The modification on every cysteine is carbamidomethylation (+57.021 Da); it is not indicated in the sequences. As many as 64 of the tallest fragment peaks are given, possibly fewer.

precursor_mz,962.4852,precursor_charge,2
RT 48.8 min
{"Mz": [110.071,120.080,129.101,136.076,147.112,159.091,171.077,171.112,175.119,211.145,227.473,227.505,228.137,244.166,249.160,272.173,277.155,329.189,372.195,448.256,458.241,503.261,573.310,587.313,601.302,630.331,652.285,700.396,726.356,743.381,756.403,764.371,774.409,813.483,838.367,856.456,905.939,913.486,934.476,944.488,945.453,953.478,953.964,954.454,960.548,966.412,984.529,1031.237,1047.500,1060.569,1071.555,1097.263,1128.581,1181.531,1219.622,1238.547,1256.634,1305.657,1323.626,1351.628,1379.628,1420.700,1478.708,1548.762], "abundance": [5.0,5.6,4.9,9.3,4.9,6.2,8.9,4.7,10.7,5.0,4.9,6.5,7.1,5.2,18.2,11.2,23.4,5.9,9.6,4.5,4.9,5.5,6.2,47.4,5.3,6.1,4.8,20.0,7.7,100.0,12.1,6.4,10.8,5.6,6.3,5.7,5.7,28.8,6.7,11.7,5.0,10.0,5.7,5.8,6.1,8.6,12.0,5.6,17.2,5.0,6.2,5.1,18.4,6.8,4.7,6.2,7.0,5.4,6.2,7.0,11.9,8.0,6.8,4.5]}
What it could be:
- YLVQDTDEFILPTGANK [99%]
PTMs: none
Chemical formula: C87H134N20O29
Monoisotopic mass: 1922.9626 Da
Precursor error: -3.5 ppm
Explained intensity: 30%
Cleavages seen: 9 of 16
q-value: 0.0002
Protein match: Mitochondrial import inner membrane translocase subunit Tim23 (TIMM23, A4IFL0)
Identified fragments:
- immonium F, 120.08
- y1-18, 129.10
- immonium Y, 136.08
- y1, 147.11
- a2, 249.16
- b2, 277.16
- y4-17, 372.20
- y6, 587.31
- b5-18, 601.30
- y7, 700.40
- y8, 813.48
- prec-18(2+), 953.48
- prec-17(2+), 953.96
- y9, 960.55
- y12, 1305.66
- y13, 1420.70
- y14, 1548.76

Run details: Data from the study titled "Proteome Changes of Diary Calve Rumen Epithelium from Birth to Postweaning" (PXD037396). The biological material was derived from Bos taurus. Sample conditions: strain: Holstein; material: rumen epithelium. Cleaved with trypsin. Run on Q Exactive HF, fragmented with HCD.